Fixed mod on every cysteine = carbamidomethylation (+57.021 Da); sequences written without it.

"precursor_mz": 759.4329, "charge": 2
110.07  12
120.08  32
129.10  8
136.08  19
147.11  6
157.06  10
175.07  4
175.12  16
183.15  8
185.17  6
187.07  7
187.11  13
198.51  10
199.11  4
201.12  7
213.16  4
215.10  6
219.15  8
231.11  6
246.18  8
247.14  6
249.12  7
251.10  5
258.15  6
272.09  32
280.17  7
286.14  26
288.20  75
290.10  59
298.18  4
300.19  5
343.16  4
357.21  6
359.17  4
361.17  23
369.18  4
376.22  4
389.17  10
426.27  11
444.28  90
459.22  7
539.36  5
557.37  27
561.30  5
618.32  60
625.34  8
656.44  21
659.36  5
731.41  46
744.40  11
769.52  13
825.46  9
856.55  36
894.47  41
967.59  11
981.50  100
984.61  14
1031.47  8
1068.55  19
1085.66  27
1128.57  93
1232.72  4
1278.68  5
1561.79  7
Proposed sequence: ADVFTQSIVLPTVK (prob. 99%)
Chemical formula: C70H116N16O21; Monoisotopic mass: 1516.8501 Da; Precursor error: +0.8 ppm; Matched intensity: 31%; Bonds covered: 11 of 13; Protein: (P)ppGpp synthetase (FUT82_12790, A0A0B7GXH4)
Assignments: 120.08: imm(F), 129.10: y1-H2O, 147.11: y1, 187.07: b2, 246.18: y2, 258.15: a3, 280.17: int PTV-H2O, 286.14: b3, 298.18: int PTV, 300.19: int SIV, 426.27: y4-H2O, 444.28: y4, 539.36: y5-H2O, 557.37: y5, 656.44: y6, 769.52: y7, 856.55: y8, 967.59: y9-NH3, 984.61: y9, 1085.66: y10, 1232.72: y11
Another precursor seems to contribute: SSDVFSYLGTGDLR (2+, m/z 758.87): 175.07: b2, 175.12: y1, 288.20: y2, 290.10: b3, 389.17: b4, 561.30: y5, 618.32: y6, 731.41: y7, 894.47: y8, 981.50: y9, 1128.57: y10

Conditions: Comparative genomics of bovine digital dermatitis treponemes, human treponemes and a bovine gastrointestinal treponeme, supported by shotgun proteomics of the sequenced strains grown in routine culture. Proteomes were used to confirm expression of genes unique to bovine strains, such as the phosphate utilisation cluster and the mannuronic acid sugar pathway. Protease for the digest: trypsin. The experiment used Q Exactive as its mass spectrometer.